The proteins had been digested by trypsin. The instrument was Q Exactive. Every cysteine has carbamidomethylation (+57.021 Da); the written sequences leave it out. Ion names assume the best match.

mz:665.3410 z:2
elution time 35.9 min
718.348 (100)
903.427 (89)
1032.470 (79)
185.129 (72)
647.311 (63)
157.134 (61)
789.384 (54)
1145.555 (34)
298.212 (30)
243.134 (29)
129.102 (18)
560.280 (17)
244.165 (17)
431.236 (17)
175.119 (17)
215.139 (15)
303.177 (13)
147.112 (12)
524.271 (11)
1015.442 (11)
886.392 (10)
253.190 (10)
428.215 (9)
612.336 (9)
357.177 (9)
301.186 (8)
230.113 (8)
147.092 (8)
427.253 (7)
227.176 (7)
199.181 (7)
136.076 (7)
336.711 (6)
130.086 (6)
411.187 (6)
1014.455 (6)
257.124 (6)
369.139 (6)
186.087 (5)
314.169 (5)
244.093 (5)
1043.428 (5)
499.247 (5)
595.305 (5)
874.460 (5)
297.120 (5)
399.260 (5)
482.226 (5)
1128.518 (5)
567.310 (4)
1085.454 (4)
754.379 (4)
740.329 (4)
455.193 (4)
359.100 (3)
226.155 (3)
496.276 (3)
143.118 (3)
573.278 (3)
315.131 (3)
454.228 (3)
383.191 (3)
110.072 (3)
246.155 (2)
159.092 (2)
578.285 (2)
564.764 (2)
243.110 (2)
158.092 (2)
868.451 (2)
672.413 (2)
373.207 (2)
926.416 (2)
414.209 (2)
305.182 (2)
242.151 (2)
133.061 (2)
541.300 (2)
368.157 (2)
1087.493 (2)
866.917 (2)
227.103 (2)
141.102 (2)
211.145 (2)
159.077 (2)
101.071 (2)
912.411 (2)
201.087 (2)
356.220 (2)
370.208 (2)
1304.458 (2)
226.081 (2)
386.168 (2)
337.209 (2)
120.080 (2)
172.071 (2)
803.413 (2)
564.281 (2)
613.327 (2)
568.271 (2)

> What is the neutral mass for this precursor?
1328.667 Da, i.e. (m/z − 1.00728) × 2.

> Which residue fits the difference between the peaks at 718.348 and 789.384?
It works out to 71.036, which fits alanine (A) (residue mass 71.037).

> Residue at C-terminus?
The residue is arginine (R).

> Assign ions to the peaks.
imm Q = 101.071; a_2+ = 157.134; y_1-NH3+ = 158.092; internal-AS = 159.077; y_1+ = 175.119; b_2+ = 185.129; internal-NA = 186.087; internal-LL-CO = 199.181; internal-LE-CO = 215.139; internal-EN-H2O = 226.081; internal-LL = 227.176; internal-AAS = 230.113; internal-LE = 243.134; internal-EN = 244.093; y_2+ = 246.155; internal-NAA = 257.124; internal-ENA-H2O = 297.120; b_3+ = 298.212; y_3+ = 303.177; internal-ENA = 315.131; internal-LLE = 356.220; internal-LEN = 357.177; internal-ENAA = 386.168; a_4+ = 399.260; y_4-NH3+ = 414.209; b_4+ = 427.253; internal-LENA = 428.215; y_4+ = 431.236; b_5-NH3+ = 524.271; b_5+ = 541.300; y_5+ = 560.280; y_11-H2O++ = 564.281; y_11-NH3++ = 564.764; y_11++ = 573.278; b_6-NH3+ = 595.305; b_6+ = 612.336; y_6+ = 647.311; y_7+ = 718.348; y_8+ = 789.384; y_9+ = 903.427; y_10-H2O+ = 1014.455; y_10-NH3+ = 1015.442; y_10+ = 1032.470; y_11-NH3+ = 1128.518; y_11+ = 1145.555

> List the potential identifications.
{"ALLENAASEQGAR": "99%"}

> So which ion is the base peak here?
You are looking at y_7+ at m/z 718.348, which corresponds to the last 7 residues (ASEQGAR), charge 1+.